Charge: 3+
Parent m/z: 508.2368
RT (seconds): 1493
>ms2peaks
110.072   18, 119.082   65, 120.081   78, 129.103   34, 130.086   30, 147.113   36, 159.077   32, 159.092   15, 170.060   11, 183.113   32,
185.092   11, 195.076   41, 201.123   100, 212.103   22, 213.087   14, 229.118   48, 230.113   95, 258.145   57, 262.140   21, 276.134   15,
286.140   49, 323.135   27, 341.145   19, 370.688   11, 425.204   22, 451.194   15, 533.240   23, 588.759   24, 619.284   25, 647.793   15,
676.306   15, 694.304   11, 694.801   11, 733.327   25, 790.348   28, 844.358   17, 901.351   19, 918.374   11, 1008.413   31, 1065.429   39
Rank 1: VETQFQNGH(+57.02)YDK
Estimated probability: 70%
Other possibilities: -
Ions assigned:
147.113,y1
262.140,y2
425.204,y3
619.284,y4
676.306,y5
790.348,y6
533.240,y8 2+
647.793,y10 2+
229.118,b2
129.103,y1-H2O
130.086,y1-NH3
451.194,y7-NH3 2+
588.759,y9-NH3 2+
201.123,a2
212.103,internal TQ-H2O
230.113,internal TQ
276.134,internal QF
110.072,Imm-H
120.081,Imm-F

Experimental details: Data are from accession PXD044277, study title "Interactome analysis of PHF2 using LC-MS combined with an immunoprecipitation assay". Sample origin: Homo sapiens. Recorded for this sample: strain: HepG2; material: cells; genotype: overexpression of Flag/SBP-tagged PHF2; extract: streptavidin affinity pull-down; treatment: bait: Flag/SBP-PHF2. Enzyme used for proteolysis: trypsin. Instrument and fragmentation method: Q Exactive, HCD.